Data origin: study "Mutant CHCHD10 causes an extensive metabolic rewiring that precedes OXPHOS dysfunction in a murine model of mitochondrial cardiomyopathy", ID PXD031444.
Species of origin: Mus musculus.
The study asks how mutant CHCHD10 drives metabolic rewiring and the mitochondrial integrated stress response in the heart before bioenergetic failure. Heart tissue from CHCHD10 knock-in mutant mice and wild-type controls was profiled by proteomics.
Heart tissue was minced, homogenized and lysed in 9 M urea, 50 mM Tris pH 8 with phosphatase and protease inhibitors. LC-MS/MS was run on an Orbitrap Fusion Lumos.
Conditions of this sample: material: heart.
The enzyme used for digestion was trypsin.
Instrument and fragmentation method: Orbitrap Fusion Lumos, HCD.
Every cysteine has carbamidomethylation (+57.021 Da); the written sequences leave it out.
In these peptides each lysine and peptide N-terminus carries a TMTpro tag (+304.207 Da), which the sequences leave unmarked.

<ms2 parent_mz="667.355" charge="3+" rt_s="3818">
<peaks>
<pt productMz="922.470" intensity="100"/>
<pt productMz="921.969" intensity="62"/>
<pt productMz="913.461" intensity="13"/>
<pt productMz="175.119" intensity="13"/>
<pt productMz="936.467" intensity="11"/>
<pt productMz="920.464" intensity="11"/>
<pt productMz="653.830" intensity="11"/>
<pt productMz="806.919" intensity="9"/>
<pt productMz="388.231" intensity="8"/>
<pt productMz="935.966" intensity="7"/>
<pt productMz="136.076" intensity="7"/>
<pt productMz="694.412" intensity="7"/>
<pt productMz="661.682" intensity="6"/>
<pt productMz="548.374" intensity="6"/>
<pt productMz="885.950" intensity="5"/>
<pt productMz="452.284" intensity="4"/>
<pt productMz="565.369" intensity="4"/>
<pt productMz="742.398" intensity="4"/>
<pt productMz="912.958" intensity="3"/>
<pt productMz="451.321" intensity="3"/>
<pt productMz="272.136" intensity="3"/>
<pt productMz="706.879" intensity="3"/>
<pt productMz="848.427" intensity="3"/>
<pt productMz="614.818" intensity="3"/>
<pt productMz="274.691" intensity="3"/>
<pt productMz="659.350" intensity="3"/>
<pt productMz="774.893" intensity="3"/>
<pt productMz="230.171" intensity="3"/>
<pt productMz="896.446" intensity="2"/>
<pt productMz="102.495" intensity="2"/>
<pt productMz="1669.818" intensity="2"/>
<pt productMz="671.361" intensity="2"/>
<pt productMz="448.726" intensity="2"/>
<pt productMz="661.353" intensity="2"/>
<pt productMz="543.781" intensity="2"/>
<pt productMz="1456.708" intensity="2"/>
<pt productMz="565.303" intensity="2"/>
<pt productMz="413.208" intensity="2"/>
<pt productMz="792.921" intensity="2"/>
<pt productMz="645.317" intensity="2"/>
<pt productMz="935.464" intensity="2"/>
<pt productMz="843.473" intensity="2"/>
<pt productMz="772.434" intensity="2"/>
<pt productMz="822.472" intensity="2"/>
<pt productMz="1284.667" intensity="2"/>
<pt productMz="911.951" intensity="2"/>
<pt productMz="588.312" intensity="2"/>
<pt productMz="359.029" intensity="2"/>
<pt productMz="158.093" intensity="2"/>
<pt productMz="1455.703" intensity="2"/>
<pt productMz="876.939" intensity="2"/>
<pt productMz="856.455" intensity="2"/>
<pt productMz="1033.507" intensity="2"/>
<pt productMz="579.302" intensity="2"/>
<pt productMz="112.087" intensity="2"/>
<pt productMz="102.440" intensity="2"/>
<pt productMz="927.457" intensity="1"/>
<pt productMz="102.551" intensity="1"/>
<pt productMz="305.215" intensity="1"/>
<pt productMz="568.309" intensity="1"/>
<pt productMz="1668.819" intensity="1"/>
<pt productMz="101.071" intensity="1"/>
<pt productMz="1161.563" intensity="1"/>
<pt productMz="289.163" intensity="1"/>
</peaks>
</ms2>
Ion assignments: no assignments
Matches: unknown
Neutral mass: 1999.043 Da